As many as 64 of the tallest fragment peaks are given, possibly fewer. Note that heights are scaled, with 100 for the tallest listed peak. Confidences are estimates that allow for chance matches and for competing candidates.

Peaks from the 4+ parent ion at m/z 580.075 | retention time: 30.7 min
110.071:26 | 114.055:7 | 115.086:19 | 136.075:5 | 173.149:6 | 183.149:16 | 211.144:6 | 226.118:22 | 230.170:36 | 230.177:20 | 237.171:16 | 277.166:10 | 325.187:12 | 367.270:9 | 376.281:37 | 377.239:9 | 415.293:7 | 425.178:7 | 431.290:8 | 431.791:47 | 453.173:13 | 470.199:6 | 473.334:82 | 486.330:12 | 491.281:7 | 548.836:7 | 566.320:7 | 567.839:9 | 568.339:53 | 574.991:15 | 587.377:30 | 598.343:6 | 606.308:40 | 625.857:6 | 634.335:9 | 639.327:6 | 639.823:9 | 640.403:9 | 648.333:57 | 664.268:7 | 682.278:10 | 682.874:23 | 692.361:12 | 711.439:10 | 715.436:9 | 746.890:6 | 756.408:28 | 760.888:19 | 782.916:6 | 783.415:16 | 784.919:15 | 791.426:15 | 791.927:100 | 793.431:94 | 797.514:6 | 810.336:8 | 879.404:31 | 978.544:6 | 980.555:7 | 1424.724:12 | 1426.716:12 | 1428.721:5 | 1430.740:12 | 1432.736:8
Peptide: (ac)-ASDHQTQAGK(tmt)PQPLNPK(tmt)
Match probability: 90%
Mods: acetylation on the N-terminus, a TMT 6/10/11-plex tag on K10 and a TMT 6/10/11-plex tag on K17; Formula: C95[13C]8H167N27[15N]2O31; Backbone bonds with an ion: 9 of 16; From protein: Beta-crystallin B2 (Crybb2, P62696); Neutral mass: 2316.271 Da; Residues whose order the peaks leave open: S2-H4, Q5-T6, A8-K10, P11-Q12, P13-L14
Marked peaks: 376.281 = y1; 473.334 = y2; 237.171 = y2 2+; 587.377 = y3; 797.514 = y5; 114.055 = b1; 453.173 = b4; 682.278 = b6; 810.336 = b7; 648.333 = b10 2+; 760.888 = b12 2+; 664.268 = b6-H2O; 639.327 = b10-H2O 2+; 639.823 = b10-NH3 2+; 425.178 = a4; 325.187 = internal-PLN; 640.403 = internal-GK(tmt)PQ; 110.071 = immonium H; 230.170 = tag ion

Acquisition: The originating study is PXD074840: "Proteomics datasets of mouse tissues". The sample material stems from Mus musculus. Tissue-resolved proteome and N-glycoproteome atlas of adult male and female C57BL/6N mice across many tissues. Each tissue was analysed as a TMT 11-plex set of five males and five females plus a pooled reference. Conditions of this sample: strain: C57BL/6N; sex: male and female mixed in TMT set. Proteolytic enzyme: trypsin. MS instrument: Orbitrap Exploris 240 | fragmentation: HCD.